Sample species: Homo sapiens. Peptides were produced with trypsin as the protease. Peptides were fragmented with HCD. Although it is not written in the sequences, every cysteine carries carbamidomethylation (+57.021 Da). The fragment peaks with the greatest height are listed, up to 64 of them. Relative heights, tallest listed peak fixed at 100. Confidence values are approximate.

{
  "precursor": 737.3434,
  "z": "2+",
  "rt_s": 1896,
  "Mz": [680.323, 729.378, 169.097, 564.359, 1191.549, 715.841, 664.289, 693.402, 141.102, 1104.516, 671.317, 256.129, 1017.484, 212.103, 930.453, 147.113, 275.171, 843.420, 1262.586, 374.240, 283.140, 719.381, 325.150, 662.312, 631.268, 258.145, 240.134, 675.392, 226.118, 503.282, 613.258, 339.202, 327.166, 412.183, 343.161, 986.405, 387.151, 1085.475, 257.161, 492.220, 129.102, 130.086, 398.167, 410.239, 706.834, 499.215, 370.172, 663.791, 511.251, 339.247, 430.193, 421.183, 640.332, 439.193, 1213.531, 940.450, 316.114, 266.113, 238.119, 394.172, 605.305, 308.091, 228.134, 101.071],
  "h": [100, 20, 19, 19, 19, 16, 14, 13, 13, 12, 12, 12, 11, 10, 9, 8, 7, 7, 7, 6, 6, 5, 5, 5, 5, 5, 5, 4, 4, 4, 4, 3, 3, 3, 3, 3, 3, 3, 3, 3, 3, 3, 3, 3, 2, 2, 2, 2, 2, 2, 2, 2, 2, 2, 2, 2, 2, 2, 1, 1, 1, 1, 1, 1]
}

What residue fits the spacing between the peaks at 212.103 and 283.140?
The distance between the peaks is 71.037, which fits the residue mass of alanine (A), 71.037.

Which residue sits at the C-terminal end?
Lysine (K)

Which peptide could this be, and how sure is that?
- [Carbamyl]-APASSSSNPEEVQK - near certain, 99%

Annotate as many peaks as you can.
immonium Q 101.071, y1-H2O 129.102, y1-NH3 130.086, internal-PA-CO 141.102, y1 147.113, internal-PA 169.097, b2 212.103, internal-VQ 228.134, internal-PAS-H2O 238.119, internal-PAS 256.129, y2-H2O 257.161, y2-NH3 258.145, y2 275.171, b3 283.140, internal-PASS 343.161, b4 370.172, y3 374.240, internal-PASSS 430.193, b5-H2O 439.193, y4 503.282, b7-H2O 613.258, b7 631.268, y13-H2O 2+ 671.317, y13 2+ 680.323, y6 729.378, y7 843.420, y8 930.453, y9 1017.484, y10 1104.516, y11 1191.549, y12 1262.586

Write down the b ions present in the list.
b2, b3, b4 and b7.

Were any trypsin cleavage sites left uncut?
Missed cleavages: none.

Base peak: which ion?
The peak at m/z 680.323 is assigned to y13 2+, which represents the last 13 residues (PASSSSNPEEVQK), charge 2+.

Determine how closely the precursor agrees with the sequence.
The m/z calculates to 737.3444, so the error is -1.4 ppm.